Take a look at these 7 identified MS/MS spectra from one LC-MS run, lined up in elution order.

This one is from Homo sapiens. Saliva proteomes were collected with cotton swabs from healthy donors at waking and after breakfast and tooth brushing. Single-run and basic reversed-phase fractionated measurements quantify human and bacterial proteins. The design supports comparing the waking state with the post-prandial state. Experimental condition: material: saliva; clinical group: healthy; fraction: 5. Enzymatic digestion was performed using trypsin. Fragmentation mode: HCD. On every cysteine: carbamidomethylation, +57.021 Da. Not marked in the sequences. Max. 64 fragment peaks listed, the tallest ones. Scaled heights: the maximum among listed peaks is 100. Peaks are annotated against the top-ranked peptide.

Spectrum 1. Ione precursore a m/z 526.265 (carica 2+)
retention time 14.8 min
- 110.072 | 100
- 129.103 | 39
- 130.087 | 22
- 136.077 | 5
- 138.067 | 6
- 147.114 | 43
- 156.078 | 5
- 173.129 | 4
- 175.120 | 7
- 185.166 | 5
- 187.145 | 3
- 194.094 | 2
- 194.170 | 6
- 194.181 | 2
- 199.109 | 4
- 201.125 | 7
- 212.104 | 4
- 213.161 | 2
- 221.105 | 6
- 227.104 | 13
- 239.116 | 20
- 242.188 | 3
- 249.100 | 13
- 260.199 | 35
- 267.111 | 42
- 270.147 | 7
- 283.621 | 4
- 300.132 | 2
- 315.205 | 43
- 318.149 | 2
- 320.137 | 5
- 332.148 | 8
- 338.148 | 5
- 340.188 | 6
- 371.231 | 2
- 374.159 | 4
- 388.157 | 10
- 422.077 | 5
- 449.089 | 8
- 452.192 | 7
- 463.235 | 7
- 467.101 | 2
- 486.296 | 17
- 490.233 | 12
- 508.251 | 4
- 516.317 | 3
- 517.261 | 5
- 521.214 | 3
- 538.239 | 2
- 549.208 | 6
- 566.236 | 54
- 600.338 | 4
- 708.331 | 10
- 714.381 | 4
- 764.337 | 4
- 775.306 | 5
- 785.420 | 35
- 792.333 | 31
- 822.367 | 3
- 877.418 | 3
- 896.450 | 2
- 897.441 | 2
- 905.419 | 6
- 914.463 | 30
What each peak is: y1 147.114, y2 260.199, y4 486.296, y5 600.338, y6 714.381, y7 785.420, y8 914.463, b2 267.111, b3 338.148, b4 452.192, b5 566.236, b5(2+) 283.621, b6(2+) 332.148, b7 792.333, b8 905.419, y1-H2O 129.103, y1-NH3 130.087, y2-H2O 242.188, y3-H2O 371.231, y8-H2O 896.450, y8-NH3 897.441, b2-H2O 249.100, b3-H2O 320.137, b5-NH3 549.208, b7-NH3 775.306, b7-NH3(2+) 388.157, a2 239.116, a5 538.239, a7 764.337, a8 877.418, precursor-H2O(2+) 517.261, internal PQ[Deamidated]-CO 199.109, internal NP 212.104, internal PQ[Deamidated] 227.104, internal ANN 300.132, internal PQ[Deamidated]L 340.188, imm H 110.072
Putative peptide: HEANNPQ[Deamidated]LK
Posterior probability: 99%
Modified residues: deamidation on Q7
Chemical formula: C44H70N14O16

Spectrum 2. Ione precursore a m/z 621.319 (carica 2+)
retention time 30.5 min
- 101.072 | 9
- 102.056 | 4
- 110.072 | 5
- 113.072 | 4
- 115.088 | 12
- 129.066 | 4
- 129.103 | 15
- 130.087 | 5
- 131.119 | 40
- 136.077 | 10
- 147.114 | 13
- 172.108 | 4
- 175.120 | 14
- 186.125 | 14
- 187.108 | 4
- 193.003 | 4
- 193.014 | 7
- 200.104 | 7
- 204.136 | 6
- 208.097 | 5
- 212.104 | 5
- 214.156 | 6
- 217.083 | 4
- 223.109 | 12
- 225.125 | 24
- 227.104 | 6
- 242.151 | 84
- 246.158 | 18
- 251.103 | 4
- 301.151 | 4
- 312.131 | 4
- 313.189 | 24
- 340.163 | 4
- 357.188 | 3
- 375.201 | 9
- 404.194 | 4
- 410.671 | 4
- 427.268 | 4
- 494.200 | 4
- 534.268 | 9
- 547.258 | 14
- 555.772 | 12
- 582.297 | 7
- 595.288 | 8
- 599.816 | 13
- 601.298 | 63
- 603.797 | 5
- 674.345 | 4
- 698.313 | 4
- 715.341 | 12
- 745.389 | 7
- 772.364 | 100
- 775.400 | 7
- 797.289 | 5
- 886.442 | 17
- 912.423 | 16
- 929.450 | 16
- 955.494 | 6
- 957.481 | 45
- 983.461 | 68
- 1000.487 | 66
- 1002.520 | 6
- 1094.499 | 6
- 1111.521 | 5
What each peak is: y1 175.120, y2 246.158, y3 375.201, y5 601.298, y5(2+) 301.151, y6 715.341, y7 772.364, y8 929.450, y9 1000.487, b2 242.151, b3 313.189, b10(2+) 534.268, y3-H2O 357.188, y6-NH3 698.313, y8-NH3 912.423, y9-NH3 983.461, y10-NH3 1111.521, y10-H2O(2+) 555.772, b2-NH3 225.125, a2 214.156, internal QA-CO 172.108, internal QA 200.104, internal NP 212.104, internal PE 227.104, imm Q 101.072, imm E 102.056
Putative peptide: IQAR[Deamidated]GNPEEAR
Posterior probability: 99%
Modified residues: citrullination on R4
Chemical formula: C50H84N18O19

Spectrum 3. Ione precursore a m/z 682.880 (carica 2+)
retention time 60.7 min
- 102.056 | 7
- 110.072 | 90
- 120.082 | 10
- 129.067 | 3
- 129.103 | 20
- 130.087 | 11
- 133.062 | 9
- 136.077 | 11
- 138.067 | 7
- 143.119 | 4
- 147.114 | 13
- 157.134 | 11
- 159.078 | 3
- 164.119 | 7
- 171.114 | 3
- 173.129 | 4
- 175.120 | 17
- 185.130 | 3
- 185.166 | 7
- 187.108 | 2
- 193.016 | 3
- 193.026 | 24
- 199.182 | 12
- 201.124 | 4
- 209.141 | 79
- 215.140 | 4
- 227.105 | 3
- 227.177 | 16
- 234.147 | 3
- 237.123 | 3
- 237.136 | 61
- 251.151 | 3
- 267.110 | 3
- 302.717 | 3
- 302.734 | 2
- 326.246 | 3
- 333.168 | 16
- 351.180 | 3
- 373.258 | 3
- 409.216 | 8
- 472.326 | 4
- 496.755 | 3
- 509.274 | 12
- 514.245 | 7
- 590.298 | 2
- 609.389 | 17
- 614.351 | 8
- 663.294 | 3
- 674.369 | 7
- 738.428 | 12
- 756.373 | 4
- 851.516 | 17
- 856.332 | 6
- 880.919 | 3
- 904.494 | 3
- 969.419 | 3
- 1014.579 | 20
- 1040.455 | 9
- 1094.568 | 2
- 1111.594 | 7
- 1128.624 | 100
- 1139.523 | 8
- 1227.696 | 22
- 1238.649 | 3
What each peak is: y1 175.120, y3 373.258, y4 472.326, y5 609.389, y6 738.428, y7 851.516, y8 1014.579, y9 1128.624, y10 1227.696, y10(2+) 614.351, b2 237.136, b3 351.180, b4 514.245, b6 756.373, b8(2+) 496.755, y9-NH3 1111.594, b3-H2O 333.168, a2 209.141, precursor-NH3(2+) 674.369, internal EH 267.110, imm E 102.056, imm H 110.072, imm Y 136.077
Putative peptide: HVNYLEHVVVR
Posterior probability: 99%
Modified residues: none
Chemical formula: C62H97N19O16

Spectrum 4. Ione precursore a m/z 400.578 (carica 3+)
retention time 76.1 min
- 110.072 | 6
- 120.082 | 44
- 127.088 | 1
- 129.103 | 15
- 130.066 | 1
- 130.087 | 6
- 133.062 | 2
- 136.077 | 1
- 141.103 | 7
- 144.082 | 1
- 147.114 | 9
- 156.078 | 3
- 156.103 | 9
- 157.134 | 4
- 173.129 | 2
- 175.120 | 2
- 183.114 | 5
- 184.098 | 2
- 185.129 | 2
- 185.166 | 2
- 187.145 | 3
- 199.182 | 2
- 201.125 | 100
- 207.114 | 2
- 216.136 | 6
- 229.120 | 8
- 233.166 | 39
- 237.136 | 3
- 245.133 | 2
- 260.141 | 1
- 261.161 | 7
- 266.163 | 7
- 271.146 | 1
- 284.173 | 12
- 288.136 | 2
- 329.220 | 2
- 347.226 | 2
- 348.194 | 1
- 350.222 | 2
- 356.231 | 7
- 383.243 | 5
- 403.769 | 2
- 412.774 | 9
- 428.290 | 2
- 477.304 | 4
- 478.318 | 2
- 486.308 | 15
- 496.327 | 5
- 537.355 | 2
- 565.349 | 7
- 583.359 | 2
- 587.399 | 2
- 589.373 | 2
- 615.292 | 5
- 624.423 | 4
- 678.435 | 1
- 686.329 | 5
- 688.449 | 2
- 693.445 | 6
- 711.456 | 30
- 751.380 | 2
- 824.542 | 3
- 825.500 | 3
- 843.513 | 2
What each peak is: y1 147.114, y2 284.173, y3 383.243, y4 496.327, y5 624.423, y6 711.456, y6(2+) 356.231, y7 824.542, y7(2+) 412.774, y8(2+) 486.308, b2 229.120, y1-H2O 129.103, y1-NH3 130.087, y2-H2O 266.163, y4-H2O 478.318, y6-H2O 693.445, y6-H2O(2+) 347.226, y7-H2O(2+) 403.769, y8-H2O(2+) 477.304, a2 201.125, a3 348.194, internal SK 216.136, internal IF-CO 233.166, internal VH 237.136, internal IF 261.161, internal ISK 329.220, internal IVH 350.222, internal SKIV 428.290, imm H 110.072, imm F 120.082
Putative peptide: DIFISKIVHK
Posterior probability: 99%
Modified residues: none
Chemical formula: C57H94N14O14

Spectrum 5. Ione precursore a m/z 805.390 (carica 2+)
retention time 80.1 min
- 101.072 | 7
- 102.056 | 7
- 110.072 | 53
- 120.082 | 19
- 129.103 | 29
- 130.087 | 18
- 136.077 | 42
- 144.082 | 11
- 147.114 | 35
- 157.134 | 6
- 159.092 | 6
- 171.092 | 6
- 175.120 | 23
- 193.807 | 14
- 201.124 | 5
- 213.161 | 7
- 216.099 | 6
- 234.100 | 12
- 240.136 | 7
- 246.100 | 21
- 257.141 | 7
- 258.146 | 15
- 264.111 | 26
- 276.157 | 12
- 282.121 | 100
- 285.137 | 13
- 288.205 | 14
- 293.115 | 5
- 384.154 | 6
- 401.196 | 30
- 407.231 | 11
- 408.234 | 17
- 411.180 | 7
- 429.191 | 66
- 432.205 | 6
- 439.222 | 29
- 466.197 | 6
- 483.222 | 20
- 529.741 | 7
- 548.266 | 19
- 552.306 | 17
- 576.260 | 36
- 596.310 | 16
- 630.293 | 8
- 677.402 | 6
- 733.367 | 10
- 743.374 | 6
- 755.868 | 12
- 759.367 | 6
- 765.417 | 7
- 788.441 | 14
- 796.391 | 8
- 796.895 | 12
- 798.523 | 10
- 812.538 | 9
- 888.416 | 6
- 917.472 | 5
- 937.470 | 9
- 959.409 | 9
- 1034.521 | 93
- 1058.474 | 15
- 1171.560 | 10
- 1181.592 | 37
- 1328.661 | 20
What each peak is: y1 147.114, y2 276.157, y3 439.222, y4 552.306, y6 765.417, y8 937.470, y9 1034.521, y10 1181.592, y11 1328.661, y12(2+) 733.367, b3 282.121, b4 429.191, b5 576.260, b9 959.409, b10 1058.474, b10(2+) 529.741, b11 1171.560, y1-H2O 129.103, y1-NH3 130.087, y2-H2O 258.146, b3-H2O 264.111, b4-H2O 411.180, a4 401.196, a5 548.266, precursor-H2O(2+) 796.391, internal VI 213.161, internal HF-CO 257.141, internal HF 285.137, internal YE 293.115, internal PGN[Deamidated]N 384.154, internal HFF 432.205, internal PGN[Deamidated]NV 483.222, internal PGN[Deamidated]NVI 596.310, imm E 102.056, imm H 110.072, imm F 120.082, imm Y 136.077, precursor-H2O(2+) 13C 796.895
Putative peptide: GSHFFPGN[Deamidated]NVIYEK
Posterior probability: 95%
Competing matches: GSHFFPGNN[Deamidated]VIYEK (5%)
Localization is not certain.
Modified residues: deamidation on N8
Chemical formula: C75H104N18O22

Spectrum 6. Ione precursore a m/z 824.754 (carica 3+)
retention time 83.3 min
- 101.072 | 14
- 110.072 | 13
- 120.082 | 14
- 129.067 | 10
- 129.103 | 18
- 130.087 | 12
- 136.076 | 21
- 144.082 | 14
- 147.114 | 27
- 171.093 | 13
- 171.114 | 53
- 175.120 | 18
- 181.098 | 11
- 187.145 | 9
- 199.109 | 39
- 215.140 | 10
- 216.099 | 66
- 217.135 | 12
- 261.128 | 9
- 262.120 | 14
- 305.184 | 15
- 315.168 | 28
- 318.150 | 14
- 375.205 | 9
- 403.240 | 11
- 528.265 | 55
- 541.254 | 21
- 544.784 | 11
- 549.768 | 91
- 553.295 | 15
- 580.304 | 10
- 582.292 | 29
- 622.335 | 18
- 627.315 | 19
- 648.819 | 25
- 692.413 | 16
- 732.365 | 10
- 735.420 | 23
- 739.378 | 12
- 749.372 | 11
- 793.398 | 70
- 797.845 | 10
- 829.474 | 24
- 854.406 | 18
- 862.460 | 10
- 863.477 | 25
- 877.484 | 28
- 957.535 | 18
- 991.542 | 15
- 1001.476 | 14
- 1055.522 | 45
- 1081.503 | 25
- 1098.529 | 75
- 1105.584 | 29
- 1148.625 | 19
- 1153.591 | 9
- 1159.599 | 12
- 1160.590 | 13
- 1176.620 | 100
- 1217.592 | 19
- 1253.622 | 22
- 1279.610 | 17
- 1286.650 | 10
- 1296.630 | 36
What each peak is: y1 147.114, y3 305.184, y6 739.378, y7 854.406, y8 1001.476, y9 1098.529, y9(2+) 549.768, y11 1296.630, y11(2+) 648.819, b2 216.099, b3 315.168, b6 622.335, b7 735.420, b8 863.477, b9 991.542, b11 1105.584, b11(2+) 553.295, b12 1176.620, y1-H2O 129.103, y1-NH3 130.087, y9-NH3 1081.503, y9-NH3(2+) 541.254, y11-NH3 1279.610, b11-NH3(2+) 544.784, b12-NH3 1159.599, b12-NH3(2+) 580.304, a12 1148.625, internal GA 129.067, internal LG 171.114, internal PT-H2O 181.098, internal PT 199.109, imm Q 101.072, imm H 110.072, imm F 120.082, imm Y 136.076
Putative peptide: TNVLGHLQQGGAPTPFDRN[Deamidated]YGTK
Posterior probability: 95%
Competing matches: TNVLGHLQQGGAPTPFDR[Deamidated]NYGTK (5%)
Localization is not certain.
Modified residues: deamidation on N19
Chemical formula: C108H166N32O35

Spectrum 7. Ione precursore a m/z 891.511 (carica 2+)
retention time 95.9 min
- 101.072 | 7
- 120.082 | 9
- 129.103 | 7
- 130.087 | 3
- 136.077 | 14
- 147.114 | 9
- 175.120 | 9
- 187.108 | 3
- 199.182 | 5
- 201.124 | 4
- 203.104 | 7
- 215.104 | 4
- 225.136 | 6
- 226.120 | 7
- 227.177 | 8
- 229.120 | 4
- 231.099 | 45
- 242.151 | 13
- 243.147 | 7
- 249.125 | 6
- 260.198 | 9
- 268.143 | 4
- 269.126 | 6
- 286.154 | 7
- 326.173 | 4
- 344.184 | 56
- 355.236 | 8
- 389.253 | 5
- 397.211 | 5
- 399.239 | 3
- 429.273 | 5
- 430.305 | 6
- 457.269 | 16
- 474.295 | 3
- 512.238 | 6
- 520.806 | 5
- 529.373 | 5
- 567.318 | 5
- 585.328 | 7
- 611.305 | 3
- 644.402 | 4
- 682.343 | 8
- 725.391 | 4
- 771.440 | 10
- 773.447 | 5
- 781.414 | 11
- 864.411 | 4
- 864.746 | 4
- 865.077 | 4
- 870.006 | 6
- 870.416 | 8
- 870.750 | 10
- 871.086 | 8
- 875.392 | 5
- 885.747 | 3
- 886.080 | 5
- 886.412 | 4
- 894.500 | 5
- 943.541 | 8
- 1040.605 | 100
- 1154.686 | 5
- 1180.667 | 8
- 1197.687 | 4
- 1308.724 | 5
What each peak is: y1 147.114, y2 260.198, y4 430.305, y5 529.373, y6 644.402, y7 773.447, y10 1040.605, y10(2+) 520.806, y11 1197.687, b2 231.099, b3 344.184, b4 457.269, b5 585.328, y1-H2O 129.103, y1-NH3 130.087, y11-NH3 1180.667, y12-NH3 1308.724, b3-H2O 326.173, b5-H2O 567.318, b6-NH3 725.391, a2 203.104, a4 429.273, internal DV-CO 187.108, internal LL-CO 199.182, internal DV 215.104, internal LL 227.177, internal LQ 242.151, internal QR[Deamidated] 286.154, internal LLQ 355.236, internal PGIE 397.211, internal LQR[Deamidated] 399.239, internal PGIED 512.238, internal PGIEDV 611.305, imm Q 101.072
Putative peptide: TELLQR[Deamidated]PGIEDVAVLK
Posterior probability: 99%
Modified residues: citrullination on R6
Chemical formula: C79H136N20O26